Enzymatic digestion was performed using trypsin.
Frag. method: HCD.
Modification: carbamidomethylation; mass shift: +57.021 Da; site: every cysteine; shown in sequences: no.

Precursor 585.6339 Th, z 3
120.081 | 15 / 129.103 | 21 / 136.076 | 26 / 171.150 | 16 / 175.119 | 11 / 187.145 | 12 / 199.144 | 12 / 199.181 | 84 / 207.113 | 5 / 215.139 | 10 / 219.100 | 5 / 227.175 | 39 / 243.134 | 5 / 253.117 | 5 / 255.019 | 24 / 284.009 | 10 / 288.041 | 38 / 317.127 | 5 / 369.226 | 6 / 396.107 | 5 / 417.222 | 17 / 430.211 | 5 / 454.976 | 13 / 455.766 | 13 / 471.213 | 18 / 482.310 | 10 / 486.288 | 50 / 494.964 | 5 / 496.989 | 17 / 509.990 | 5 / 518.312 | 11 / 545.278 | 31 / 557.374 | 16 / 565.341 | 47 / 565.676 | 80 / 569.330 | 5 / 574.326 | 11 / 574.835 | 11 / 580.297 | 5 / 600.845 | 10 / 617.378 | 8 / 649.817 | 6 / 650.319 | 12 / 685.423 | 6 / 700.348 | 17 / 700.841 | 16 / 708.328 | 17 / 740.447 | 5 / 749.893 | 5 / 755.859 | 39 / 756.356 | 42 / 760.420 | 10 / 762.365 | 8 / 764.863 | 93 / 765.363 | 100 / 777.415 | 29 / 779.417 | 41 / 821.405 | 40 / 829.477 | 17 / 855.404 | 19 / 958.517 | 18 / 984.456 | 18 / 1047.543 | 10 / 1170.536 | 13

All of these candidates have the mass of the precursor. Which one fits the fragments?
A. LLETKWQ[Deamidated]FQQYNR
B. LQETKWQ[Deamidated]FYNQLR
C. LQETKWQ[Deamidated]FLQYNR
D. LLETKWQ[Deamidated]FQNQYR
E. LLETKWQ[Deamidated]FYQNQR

LLETKWQ[Deamidated]FYQNQR, choice E. Matched b and y ions per candidate: 10 for A, 2 for B, 2 for C, 10 for D and 12 for E.

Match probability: 0.99
Assignments: 120.081 = immonium F | 136.076 = immonium Y | 175.119 = y1 | 199.181 = a2 | 227.175 = b2 | 417.222 = y3 | 545.278 = y4 | 649.817 = y9^2+ | 700.348 = y10^2+ | 755.859 = y11-H2O^2+ | 756.356 = y11-NH3^2+ | 764.863 = y11^2+ | 765.363 = y11^2+ isotope | 821.405 = y12^2+ | 855.404 = y6 | 984.456 = y7 | 1047.543 = b8 | 1170.536 = y8